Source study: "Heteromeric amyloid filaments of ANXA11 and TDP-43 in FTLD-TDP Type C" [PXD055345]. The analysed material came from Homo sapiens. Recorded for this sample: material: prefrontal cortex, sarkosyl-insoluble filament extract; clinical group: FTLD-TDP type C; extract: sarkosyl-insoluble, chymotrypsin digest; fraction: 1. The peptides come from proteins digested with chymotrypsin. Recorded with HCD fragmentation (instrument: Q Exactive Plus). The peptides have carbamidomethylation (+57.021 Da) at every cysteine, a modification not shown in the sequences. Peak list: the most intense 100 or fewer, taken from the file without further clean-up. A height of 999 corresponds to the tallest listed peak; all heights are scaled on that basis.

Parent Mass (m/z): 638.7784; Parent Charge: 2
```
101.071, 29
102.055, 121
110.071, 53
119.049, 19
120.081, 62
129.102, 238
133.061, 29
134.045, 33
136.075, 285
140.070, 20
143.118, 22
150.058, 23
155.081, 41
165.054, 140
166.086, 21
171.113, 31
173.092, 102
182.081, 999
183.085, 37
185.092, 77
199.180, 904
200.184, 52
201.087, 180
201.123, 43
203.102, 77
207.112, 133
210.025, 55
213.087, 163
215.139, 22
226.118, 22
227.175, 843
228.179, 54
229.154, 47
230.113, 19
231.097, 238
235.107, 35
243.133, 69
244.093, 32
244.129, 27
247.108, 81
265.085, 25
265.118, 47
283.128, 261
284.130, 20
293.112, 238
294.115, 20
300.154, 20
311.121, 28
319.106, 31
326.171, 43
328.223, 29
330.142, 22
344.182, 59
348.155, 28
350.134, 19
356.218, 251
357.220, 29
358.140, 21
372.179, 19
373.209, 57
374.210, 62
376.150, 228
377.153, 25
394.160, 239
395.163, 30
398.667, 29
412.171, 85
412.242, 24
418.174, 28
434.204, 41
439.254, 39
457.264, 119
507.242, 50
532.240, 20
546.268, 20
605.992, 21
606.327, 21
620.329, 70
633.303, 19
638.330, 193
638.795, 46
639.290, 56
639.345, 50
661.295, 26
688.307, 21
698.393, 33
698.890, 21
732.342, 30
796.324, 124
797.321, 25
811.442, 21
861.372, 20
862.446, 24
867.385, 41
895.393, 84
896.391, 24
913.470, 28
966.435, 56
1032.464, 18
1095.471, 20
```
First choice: SFDKSCAVAEY (99%)
Modified residues: only the fixed ones
Calculated monoisotopic mass: 1275.5442 Da
Precursor mass error: -1.5 ppm
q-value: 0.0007
What each peak is:
182.081  y1
136.075  imm. Y
293.112  y2-H2O
207.112  a2
796.324  b7
102.055  imm. E
895.393  b8
120.081  imm. F
966.435  b9
183.085  y1 M+1
235.107  b2
319.106  internal SCA
398.667  b7(2+)
418.174  internal SCAV
311.121  y2
797.321  b7 M+1
896.391  b8 M+1
300.154  internal VAE
1095.471  b10
294.115  y2-H2O M+1
350.134  b3